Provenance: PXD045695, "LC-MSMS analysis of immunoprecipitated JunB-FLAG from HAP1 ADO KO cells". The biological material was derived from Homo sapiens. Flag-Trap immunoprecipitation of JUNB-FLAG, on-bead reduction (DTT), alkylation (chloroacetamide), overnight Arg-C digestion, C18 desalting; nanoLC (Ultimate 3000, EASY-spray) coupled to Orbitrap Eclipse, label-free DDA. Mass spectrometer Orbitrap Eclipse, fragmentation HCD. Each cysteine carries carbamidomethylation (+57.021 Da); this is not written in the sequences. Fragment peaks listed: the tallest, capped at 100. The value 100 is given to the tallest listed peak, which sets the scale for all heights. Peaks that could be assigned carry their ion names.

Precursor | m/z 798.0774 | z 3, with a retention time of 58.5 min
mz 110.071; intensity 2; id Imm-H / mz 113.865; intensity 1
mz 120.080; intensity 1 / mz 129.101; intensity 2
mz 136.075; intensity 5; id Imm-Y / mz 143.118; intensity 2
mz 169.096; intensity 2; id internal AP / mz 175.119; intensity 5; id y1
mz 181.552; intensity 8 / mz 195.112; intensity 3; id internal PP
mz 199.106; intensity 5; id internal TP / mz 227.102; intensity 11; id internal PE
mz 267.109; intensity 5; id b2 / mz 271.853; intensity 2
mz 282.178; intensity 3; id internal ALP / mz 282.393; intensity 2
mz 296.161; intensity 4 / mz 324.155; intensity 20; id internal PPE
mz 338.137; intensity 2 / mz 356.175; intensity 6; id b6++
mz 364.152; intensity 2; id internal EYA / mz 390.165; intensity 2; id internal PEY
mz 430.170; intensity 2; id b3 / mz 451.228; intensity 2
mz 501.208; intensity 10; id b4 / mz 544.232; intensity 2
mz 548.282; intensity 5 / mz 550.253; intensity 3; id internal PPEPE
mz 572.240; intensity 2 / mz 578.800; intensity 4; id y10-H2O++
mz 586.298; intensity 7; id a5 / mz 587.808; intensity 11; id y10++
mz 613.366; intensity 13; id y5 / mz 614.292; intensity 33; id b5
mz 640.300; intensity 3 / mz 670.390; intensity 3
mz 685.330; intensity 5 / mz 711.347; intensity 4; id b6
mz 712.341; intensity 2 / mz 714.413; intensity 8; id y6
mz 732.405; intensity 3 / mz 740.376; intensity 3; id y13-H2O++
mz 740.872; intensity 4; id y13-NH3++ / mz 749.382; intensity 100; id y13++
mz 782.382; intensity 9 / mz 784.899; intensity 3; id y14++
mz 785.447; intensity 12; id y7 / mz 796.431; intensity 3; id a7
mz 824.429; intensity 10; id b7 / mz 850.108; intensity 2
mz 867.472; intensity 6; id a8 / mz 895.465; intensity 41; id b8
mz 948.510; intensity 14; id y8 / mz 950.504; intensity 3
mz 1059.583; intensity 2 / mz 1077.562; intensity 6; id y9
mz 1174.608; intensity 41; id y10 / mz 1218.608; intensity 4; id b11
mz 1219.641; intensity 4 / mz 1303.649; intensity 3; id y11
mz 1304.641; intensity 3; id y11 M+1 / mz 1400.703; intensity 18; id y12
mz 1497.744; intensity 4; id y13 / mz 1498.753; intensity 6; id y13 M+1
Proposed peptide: HEYALPLAPPEPEYATPIVER
Conf.: 99%
Calculated mass: 2391.2111 Da; Precursor mass error: -0.3 ppm; Cleavages seen: 16 of 20; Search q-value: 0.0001; Protein match: Discoidin, CUB and LCCL domain-containing protein 1 (DCBLD1, Q8N8Z6); Position in protein: 587-607; Precursor neutral mass: 2391.210 Da; Order not shown by the fragments: H1-E2, P17-E20